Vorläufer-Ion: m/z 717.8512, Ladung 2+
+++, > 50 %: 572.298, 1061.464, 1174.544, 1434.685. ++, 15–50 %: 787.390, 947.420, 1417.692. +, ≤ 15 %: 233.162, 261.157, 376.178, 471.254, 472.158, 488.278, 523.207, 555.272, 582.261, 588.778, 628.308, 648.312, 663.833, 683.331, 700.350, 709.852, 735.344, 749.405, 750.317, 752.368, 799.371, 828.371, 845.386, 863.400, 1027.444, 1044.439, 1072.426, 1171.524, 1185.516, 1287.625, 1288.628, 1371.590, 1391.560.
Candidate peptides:
* FIINC[Carbamidomethyl]SQPVNDK [99%]
Mods: carbamidomethylation on C5
Calculated mass: 1433.6973 Da
Error: -6.6 ppm
Matched intensity: 84%
Bonds covered: 8 of 11
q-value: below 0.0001
Protein: Ribosomal protein L22e (PDIGIT_LOCUS2959, A0A9W4XFG2)
Location: 19-30
Order taken from the database: P8-V9, N10-K12
What each peak is:
- 1434.69: precursor
- 1174.54: y(10)
- 1061.46: y(9)
- 572.30: y(5)
- 947.42: y(8)
- 787.39: y(7)
- 376.18: y(3)
- 261.16: b(2)
- 700.35: y(6)
- 233.16: a(2)
- 845.39: b(7)-H2O
- 1044.44: y(9)-NH3
- 648.31: b(5)
- 488.28: b(4)
- 863.40: b(7)
- 1288.63: y(11) 13C
- 683.33: y(6)-NH3
- 735.34: b(6)
- 555.27: y(5)-NH3
- 1287.63: y(11)
- 471.25: b(4)-NH3

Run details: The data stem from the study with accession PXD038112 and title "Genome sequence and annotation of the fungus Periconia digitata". Organism(s): Periconia digitata. The sample: strain: Y3 (CNCM I-4278); material: mycelium. Enzymatic digestion was performed using trypsin. Which instrument? timsTOF Pro.